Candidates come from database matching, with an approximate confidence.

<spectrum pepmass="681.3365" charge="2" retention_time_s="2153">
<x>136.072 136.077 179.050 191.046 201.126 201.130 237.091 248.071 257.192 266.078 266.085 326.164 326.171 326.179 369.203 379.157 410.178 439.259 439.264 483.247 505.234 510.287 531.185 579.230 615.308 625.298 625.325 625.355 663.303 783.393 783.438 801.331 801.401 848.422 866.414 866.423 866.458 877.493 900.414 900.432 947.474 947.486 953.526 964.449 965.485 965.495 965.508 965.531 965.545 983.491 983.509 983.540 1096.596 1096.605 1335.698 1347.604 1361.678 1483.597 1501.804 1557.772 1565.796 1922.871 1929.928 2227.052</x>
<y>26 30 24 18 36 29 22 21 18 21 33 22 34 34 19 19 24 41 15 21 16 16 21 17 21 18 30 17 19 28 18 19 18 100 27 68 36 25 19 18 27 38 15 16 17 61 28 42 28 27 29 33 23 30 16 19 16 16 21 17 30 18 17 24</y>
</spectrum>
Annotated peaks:
b9-H2O: 866.423
b10-H2O: 965.495
b4: 439.259
b3: 326.171
b6: 625.325
b10: 983.509
b8: 783.393
y2: 179.050
b11: 1096.596
y3: 266.078
y3-H2O: 248.071
p: 1361.678
Peptide call: DPLLDAGTTVLSCG
Confidence in the match: 99%
Also possible: none
PTMs: none
Elemental formula: C57H96N14O22S
Theoretical neutral mass: 1360.6544 Da
Cleavages seen: 7 of 13
From protein: Interleukin-21 receptor (IL21R, Q9HBE5)
Location: 416-429
Residues the ladder does not order: D1-L3, D5-A6, G7-T8, T9-V10, C13-G14

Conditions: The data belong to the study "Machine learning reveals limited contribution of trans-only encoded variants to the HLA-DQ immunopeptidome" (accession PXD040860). Taxon: Homo sapiens. Conditions of this sample: run type: fraction series; strain: IHW09090; material: HLA-homozygous B lymphoblastoid cells; medium: RPMI with 15% fetal bovine serum and sodium pyruvate; extract: HLA-DQ-bound peptides (SPVL3 antibody affinity eluate); fraction: RP-HPLC fraction 24. Measurement was carried out with no protease digestion. Analysis was carried out on TripleTOF 5600.